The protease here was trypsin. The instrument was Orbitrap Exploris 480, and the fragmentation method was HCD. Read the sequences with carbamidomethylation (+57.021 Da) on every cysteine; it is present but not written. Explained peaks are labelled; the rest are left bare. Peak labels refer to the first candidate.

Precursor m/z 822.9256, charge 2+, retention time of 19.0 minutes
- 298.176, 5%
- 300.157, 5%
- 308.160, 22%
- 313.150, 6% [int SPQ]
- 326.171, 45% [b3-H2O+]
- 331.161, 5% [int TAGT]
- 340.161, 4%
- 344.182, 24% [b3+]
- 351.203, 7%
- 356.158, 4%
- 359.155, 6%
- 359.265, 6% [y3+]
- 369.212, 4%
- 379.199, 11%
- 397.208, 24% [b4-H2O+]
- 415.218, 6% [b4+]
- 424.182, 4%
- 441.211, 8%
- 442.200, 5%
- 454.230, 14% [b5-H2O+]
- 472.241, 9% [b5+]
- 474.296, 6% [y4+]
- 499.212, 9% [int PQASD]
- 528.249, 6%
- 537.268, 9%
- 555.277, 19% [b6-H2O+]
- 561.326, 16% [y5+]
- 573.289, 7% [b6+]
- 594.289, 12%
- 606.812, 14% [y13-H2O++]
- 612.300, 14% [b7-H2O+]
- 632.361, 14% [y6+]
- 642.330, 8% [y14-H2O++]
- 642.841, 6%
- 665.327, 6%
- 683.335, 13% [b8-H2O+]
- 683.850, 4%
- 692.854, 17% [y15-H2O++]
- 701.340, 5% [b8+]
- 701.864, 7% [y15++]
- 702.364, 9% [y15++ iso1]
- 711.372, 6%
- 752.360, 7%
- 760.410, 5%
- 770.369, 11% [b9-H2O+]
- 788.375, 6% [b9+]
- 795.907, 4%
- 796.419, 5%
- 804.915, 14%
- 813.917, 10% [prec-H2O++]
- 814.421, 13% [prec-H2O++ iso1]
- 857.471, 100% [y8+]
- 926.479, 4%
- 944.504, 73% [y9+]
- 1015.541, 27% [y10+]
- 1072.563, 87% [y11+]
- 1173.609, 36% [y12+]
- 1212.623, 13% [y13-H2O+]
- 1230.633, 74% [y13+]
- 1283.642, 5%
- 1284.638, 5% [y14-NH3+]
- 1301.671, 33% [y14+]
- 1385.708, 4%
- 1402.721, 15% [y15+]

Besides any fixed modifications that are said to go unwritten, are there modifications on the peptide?
Nope.

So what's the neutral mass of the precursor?
1643.837 Da. Working: subtract the proton mass 1.00728 from the m/z, then multiply by 2.

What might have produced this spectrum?
ELTAGTGASPQASDIVK (prob. 0.99)

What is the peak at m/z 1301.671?
m/z 1301.671, ion y14+, the last 14 residues (AGTGASPQASDIVK), charge 1+.

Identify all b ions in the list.
b3, b4, b5, b6, b8 and b9.

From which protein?
Peptidyl-prolyl cis-trans isomerase (MXAN_7110, Q1CWK0), residues 138 to 154.